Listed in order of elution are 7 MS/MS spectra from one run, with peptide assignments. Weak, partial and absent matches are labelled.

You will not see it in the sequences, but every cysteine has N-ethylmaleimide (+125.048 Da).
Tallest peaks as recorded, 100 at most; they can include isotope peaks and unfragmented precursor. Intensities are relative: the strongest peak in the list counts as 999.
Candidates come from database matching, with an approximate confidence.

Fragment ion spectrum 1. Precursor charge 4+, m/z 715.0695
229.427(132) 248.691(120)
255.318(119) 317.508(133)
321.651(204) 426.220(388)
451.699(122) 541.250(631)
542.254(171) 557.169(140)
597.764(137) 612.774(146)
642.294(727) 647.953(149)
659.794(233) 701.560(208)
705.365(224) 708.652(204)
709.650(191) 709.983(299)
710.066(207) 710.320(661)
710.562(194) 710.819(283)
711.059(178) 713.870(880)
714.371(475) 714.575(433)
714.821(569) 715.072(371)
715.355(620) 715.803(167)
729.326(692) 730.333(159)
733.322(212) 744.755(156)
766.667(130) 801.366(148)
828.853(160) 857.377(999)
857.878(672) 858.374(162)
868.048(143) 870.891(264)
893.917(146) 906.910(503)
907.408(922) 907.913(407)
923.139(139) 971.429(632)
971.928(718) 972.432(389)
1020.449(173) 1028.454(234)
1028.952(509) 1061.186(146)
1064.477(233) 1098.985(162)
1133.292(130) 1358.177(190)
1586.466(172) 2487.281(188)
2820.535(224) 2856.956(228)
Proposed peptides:
#1 TTTEQHESNSRVDGGGGVENASTN(+0.98)GHGR isolated at M+2	probable, 90%
Mods: deamidation on N24 | Order not fixed by the main ion series: T1-S10, R11-G16, G25-R28
Peak assignments: 321.651 = y6++, 426.220 = y4, 541.250 = y5, 542.254 = y5 13C, 642.294 = y6, 647.953 = b19+++, 710.066 = p-H2O++++, 710.320 = p-NH3++++, 729.326 = y7, 730.333 = y7 13C, 828.853 = b16++, 857.377 = b17++, 857.878 = b17++ 13C, 858.374 = b17++ 13C2, 870.891 = y18++, 906.910 = b18++, 907.408 = b18++ 13C, 907.913 = b18++ 13C2, 971.429 = b19++, 971.928 = b19++ 13C, 972.432 = b19++ 13C2, 1028.454 = b20++, 1028.952 = b20++ 13C, 1098.985 = b22-NH3++

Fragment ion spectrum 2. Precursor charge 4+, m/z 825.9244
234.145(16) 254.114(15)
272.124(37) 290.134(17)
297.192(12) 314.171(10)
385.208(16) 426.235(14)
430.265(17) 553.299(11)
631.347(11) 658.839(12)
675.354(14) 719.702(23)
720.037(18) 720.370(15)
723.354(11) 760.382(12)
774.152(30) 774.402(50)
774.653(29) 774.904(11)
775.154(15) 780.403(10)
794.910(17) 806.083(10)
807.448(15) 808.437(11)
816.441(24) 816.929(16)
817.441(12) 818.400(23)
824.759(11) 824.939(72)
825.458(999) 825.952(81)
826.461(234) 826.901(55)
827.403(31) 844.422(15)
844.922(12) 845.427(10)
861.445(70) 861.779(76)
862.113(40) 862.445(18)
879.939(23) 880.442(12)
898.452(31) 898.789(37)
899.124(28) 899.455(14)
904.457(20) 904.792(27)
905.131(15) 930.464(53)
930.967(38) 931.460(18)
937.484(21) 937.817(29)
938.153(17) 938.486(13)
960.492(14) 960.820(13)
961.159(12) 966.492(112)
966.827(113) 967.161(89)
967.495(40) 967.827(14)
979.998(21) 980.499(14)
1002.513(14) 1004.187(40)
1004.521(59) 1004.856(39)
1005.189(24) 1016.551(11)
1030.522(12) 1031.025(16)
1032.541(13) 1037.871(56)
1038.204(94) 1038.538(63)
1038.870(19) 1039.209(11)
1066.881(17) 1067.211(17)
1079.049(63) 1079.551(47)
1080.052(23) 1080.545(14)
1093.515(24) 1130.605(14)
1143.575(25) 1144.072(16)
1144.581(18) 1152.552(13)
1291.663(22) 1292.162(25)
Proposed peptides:
#1 TSTLSVEPAKEPTVTAELEGEKELESNPVSK isolated at M+1	confident, 99%
Mods: none | Order not fixed by the main ion series: P8-E11, E17-L18, G20-E21, E23-L24, S26-N27, P28-V29, S30-K31
Peak assignments: 234.145 = y2, 272.124 = b3-H2O, 290.134 = b3, 297.192 = internal PAK, 314.171 = internal AEL, 385.208 = b4-H2O, 426.235 = internal EPAK, 430.265 = y4, 631.347 = y6, 658.839 = y12++, 719.702 = y20+++, 720.037 = y20+++ 13C, 720.370 = y20+++ 13C2, 723.354 = y13++, 760.382 = y7, 844.422 = y15++, 844.922 = y15++ 13C, 845.427 = y15++ 13C2, 861.445 = y24+++, 861.779 = y24+++ 13C, 862.113 = y24+++ 13C2, 862.445 = y24+++ 13C3, 879.939 = y16++, 880.442 = y16++ 13C, 904.457 = y25+++, 904.792 = y25+++ 13C, 905.131 = y25+++ 13C2, 930.464 = y17++, 930.967 = y17++ 13C, 937.484 = y26+++, 937.817 = y26+++ 13C, 938.153 = y26+++ 13C2, 938.486 = y26+++ 13C3, 966.492 = y27+++, 966.827 = y27+++ 13C, 967.161 = y27+++ 13C2, 967.495 = y27+++ 13C3, 979.998 = y18++, 980.499 = y18++ 13C, 1002.513 = y9, 1004.187 = y28+++, 1004.521 = y28+++ 13C, 1004.856 = y28+++ 13C2, 1005.189 = y28+++ 13C3, 1030.522 = y19++, 1031.025 = y19++ 13C, 1037.871 = y29+++, 1038.204 = y29+++ 13C, 1038.538 = y29+++ 13C2, 1038.870 = y29+++ 13C3, 1066.881 = y30+++, 1067.211 = y30+++ 13C, 1079.049 = y20++, 1079.551 = y20++ 13C, 1080.052 = y20++ 13C2, 1080.545 = y20++ 13C3, 1130.605 = y10, 1291.663 = y24++, 1292.162 = y24++ 13C

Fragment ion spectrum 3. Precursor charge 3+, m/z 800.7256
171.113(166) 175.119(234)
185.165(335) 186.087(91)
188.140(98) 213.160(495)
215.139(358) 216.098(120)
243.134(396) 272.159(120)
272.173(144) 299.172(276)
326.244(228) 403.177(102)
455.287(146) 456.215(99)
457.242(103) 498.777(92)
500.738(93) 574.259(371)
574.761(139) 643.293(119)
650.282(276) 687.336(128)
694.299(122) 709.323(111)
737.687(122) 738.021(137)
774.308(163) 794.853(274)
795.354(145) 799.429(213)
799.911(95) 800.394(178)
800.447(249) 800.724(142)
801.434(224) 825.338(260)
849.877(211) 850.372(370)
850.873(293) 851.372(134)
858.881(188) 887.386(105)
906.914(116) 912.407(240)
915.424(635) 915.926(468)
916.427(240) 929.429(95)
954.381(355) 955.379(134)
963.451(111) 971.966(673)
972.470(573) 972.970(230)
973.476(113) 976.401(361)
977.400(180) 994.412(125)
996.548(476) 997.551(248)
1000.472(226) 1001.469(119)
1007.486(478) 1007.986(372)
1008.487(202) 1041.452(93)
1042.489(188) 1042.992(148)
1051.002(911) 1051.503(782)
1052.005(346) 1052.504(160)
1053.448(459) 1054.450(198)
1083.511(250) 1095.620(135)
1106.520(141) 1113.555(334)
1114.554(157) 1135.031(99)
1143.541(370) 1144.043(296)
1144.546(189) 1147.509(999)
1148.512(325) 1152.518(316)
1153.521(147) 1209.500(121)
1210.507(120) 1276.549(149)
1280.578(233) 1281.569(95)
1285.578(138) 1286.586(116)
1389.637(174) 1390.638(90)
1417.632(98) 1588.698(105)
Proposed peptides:
#1 LGQSALLQGNHQVVEMCYQR isolated at M+1	confident, 99%
Mods: only the fixed ones | Order not fixed by the main ion series: G9-N10, C17-Q19
Peak assignments: 171.113 = b2, 175.119 = y1, 186.087 = internal GQ, 216.098 = internal QS, 272.159 = internal SAL, 299.172 = b3, 457.242 = b5, 694.299 = y4, 709.323 = y10++, 794.853 = y12++, 795.354 = y12++ 13C, 800.394 = p+++, 800.724 = p+++ 13C, 825.338 = y5, 849.877 = y13-H2O++, 850.372 = y13-NH3++, 850.873 = y13-NH3++ 13C, 851.372 = y13-NH3++ 13C2, 858.881 = y13++, 906.914 = y14-NH3++, 915.424 = y14++, 915.926 = y14++ 13C, 916.427 = y14++ 13C2, 954.381 = y6, 955.379 = y6 13C, 963.451 = y15-NH3++, 971.966 = y15++, 972.470 = y15++ 13C, 972.970 = y15++ 13C2, 973.476 = y15++ 13C3, 1007.486 = y16++, 1007.986 = y16++ 13C, 1008.487 = y16++ 13C2, 1042.489 = y17-NH3++, 1042.992 = y17-NH3++ 13C, 1051.002 = y17++, 1051.503 = y17++ 13C, 1052.005 = y17++ 13C2, 1052.504 = y17++ 13C3, 1053.448 = y7, 1054.450 = y7 13C, 1106.520 = y18-NH3++, 1135.031 = y19-NH3++, 1143.541 = y19++, 1144.043 = y19++ 13C, 1144.546 = y19++ 13C2, 1152.518 = y8, 1153.521 = y8 13C, 1280.578 = y9, 1417.632 = y10, 1588.698 = y12

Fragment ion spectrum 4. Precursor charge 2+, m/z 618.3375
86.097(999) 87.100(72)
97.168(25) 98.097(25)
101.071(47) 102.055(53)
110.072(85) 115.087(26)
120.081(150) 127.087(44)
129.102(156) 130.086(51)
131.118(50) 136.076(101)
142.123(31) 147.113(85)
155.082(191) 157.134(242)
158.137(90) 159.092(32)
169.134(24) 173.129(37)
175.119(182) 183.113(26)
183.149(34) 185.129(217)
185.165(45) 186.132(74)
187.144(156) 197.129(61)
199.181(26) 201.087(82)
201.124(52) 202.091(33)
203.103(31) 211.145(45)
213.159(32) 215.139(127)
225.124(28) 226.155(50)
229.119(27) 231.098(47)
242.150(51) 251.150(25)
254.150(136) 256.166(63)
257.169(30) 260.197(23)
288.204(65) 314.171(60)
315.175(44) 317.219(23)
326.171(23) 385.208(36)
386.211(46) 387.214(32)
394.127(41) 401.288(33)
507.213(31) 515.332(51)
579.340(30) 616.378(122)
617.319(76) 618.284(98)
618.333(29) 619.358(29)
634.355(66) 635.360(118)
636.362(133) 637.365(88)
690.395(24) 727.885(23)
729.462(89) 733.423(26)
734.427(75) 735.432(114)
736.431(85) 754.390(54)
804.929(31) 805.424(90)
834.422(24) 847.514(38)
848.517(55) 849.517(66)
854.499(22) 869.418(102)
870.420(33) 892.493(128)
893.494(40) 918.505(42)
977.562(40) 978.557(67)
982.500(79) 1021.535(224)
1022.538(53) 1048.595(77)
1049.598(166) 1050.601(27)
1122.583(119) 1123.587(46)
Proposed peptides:
#1 ITEM(+31.99)LTNLLR	probable, 90%
Mods: dioxidation on M4 | Order not fixed by the main ion series: none
Peak assignments: 86.097 = imm L/I, 87.100 = imm L/I 13C, 102.055 = imm E, 175.119 = y1, 187.144 = a2, 197.129 = b2-H2O, 215.139 = b2, 288.204 = y2, 326.171 = b3-H2O, 394.127 = internal TEM(+31.99), 401.288 = y3, 507.213 = b4, 515.332 = y4, 616.378 = y5, 729.462 = y6, 892.493 = y7, 893.494 = y7 13C, 1021.535 = y8, 1022.538 = y8 13C, 1122.583 = y9, 1123.587 = y9 13C

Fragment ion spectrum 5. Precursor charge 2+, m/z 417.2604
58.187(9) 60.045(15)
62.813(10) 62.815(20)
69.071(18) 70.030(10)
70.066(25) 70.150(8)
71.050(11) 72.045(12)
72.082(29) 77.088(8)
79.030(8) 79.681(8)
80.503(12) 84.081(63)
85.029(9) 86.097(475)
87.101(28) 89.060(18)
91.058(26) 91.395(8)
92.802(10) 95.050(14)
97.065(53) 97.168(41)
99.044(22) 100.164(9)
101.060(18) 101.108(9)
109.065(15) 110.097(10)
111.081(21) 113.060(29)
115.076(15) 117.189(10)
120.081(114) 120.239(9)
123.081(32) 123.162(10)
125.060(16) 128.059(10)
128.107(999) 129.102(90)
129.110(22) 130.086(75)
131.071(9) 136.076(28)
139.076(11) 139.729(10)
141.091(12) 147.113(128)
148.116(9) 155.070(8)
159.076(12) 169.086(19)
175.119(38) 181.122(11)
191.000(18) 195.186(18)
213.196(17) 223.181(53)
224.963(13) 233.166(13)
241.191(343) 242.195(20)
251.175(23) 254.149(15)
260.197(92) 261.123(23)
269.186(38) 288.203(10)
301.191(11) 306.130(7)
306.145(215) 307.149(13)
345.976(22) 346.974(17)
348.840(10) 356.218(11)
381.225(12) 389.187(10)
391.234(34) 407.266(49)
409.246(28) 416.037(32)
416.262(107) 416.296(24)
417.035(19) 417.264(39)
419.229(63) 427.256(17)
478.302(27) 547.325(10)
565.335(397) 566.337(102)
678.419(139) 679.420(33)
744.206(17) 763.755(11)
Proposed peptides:
#1 (+42.01)-LISAFIK	probable, 85%
Mods: acetylation on the N-terminus | Order not fixed by the main ion series: none
Peak assignments: 60.045 = imm S, 84.081 = imm K-NH3, 86.097 = imm L/I, 87.101 = imm L/I 13C, 101.108 = imm K, 120.081 = imm F, 128.107 = a1, 129.102 = y1-H2O, 129.110 = a1 13C, 130.086 = y1-NH3, 147.113 = y1, 148.116 = y1 13C, 159.076 = internal SA, 241.191 = a2, 242.195 = a2 13C, 251.175 = b2-H2O, 260.197 = y2, 269.186 = b2, 306.145 = internal SAF, 307.149 = internal SAF 13C, 356.218 = b3, 407.266 = y3, 409.246 = b4-H2O, 417.264 = p++, 419.229 = internal ISAF, 427.256 = b4, 478.302 = y4, 547.325 = y5-H2O, 565.335 = y5, 566.337 = y5 13C, 678.419 = y6, 679.420 = y6 13C

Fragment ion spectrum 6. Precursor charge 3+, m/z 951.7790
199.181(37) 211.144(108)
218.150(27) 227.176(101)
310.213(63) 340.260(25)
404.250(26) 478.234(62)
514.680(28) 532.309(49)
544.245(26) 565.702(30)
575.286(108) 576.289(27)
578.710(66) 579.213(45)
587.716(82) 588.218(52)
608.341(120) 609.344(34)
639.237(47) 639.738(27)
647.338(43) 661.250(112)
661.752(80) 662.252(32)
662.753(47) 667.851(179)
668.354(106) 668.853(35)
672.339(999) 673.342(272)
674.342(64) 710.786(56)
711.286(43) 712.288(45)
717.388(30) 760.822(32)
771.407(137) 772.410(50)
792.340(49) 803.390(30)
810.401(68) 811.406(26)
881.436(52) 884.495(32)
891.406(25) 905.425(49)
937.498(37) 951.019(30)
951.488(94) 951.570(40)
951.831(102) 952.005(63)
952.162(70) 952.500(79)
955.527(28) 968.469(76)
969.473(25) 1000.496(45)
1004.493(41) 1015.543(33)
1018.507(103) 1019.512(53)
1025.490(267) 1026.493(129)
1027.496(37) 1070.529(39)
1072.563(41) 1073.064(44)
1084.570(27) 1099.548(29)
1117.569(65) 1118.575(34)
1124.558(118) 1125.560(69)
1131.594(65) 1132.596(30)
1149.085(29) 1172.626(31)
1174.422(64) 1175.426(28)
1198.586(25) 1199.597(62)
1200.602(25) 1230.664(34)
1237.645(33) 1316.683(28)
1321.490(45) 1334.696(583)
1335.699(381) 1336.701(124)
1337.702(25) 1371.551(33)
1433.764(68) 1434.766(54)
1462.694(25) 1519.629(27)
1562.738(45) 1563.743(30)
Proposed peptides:
#1 SPVTYESQTQFVVPLVGSAYDQSVAK and an iron(III) ion in place of three protons (+52.911 Da), position not fixed by the fragments	probable, 90%
Peak assignments: 218.150 = y2, 310.213 = internal VPL, 404.250 = y4, 532.309 = y5, 647.338 = y6, 667.851 = y13++, 668.354 = y13++ 13C, 668.853 = y13++ 13C2, 717.388 = y14++, 810.401 = y7, 811.406 = y7 13C, 881.436 = y8, 968.469 = y9, 969.473 = y9 13C, 1025.490 = y10, 1026.493 = y10 13C, 1027.496 = y10 13C2, 1124.558 = y11, 1125.560 = y11 13C, 1174.422 = b10, 1175.426 = b10 13C, 1237.645 = y12, 1316.683 = y13-H2O, 1321.490 = b11, 1334.696 = y13, 1335.699 = y13 13C, 1336.701 = y13 13C2, 1337.702 = y13 13C3, 1433.764 = y14, 1434.766 = y14 13C, 1519.629 = b13

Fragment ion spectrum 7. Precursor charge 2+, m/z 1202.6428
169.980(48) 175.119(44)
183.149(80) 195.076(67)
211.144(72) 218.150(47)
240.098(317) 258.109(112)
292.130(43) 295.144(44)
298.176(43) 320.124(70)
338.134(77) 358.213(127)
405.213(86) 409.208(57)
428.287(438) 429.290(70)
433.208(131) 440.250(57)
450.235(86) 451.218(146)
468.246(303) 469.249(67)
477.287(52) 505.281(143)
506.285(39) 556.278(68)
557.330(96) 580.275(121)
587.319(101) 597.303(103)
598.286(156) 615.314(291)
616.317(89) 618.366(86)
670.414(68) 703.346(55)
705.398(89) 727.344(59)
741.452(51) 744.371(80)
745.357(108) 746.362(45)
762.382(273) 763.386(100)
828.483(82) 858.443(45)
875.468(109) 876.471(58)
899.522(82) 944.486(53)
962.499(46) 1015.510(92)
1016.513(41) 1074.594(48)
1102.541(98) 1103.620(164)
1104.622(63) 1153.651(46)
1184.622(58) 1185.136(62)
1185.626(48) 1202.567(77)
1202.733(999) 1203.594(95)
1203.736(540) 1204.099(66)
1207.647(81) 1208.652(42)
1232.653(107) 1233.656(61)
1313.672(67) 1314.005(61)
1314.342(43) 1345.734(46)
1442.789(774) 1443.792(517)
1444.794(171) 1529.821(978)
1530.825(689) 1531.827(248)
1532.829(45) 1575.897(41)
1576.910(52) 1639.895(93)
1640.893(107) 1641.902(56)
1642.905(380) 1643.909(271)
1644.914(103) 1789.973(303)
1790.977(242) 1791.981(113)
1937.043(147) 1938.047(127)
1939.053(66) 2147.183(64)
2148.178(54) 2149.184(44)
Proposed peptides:
#1 (+42.01)-QSPIFFISPIEGFASALEPLAK	possible, 40%
Peak assignments: 183.149 = internal PI-CO, 211.144 = internal PI, 218.150 = y2, 240.098 = b2-H2O, 258.109 = b2, 295.144 = internal FF, 298.176 = internal SPI, 338.134 = b3-NH3, 358.213 = internal PIF, 428.287 = y4, 429.290 = y4 13C, 440.250 = a4, 450.235 = b4-H2O, 451.218 = b4-NH3, 468.246 = b4, 469.249 = b4 13C, 505.281 = internal PIFF, 506.285 = internal PIFF 13C, 557.330 = y5, 587.319 = a5, 597.303 = b5-H2O, 598.286 = b5-NH3, 615.314 = b5, 616.317 = b5 13C, 618.366 = internal PIFFI, 670.414 = y6, 705.398 = internal PIFFIS, 741.452 = y7, 744.371 = b6-H2O, 745.357 = b6-NH3, 746.362 = b6-NH3 13C, 762.382 = b6, 763.386 = b6 13C, 828.483 = y8, 858.443 = b7-NH3, 875.468 = b7, 876.471 = b7 13C, 899.522 = y9, 944.486 = b8-H2O, 962.499 = b8, 1103.620 = y11, 1104.622 = y11 13C, 1232.653 = y12, 1233.656 = y12 13C, 1345.734 = y13, 1442.789 = y14, 1443.792 = y14 13C, 1444.794 = y14 13C2, 1529.821 = y15, 1530.825 = y15 13C, 1531.827 = y15 13C2, 1532.829 = y15 13C3, 1642.905 = y16, 1643.909 = y16 13C, 1644.914 = y16 13C2, 1789.973 = y17, 1790.977 = y17 13C, 1791.981 = y17 13C2, 1937.043 = y18, 1938.047 = y18 13C, 1939.053 = y18 13C2, 2147.183 = y20, 2148.178 = y20 13C, 2149.184 = y20 13C2

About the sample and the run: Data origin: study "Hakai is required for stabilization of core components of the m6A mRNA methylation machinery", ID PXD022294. Derived from Drosophila melanogaster. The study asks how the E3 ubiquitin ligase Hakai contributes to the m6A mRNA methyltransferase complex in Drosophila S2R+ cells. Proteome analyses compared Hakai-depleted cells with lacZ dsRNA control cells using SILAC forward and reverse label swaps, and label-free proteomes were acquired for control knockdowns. Conditions of this sample: strain: S2R+; material: cells; genotype: control knockdown (lacZ dsRNA). For digestion, trypsin was used. Instrument = Q Exactive Plus; fragmentation = HCD.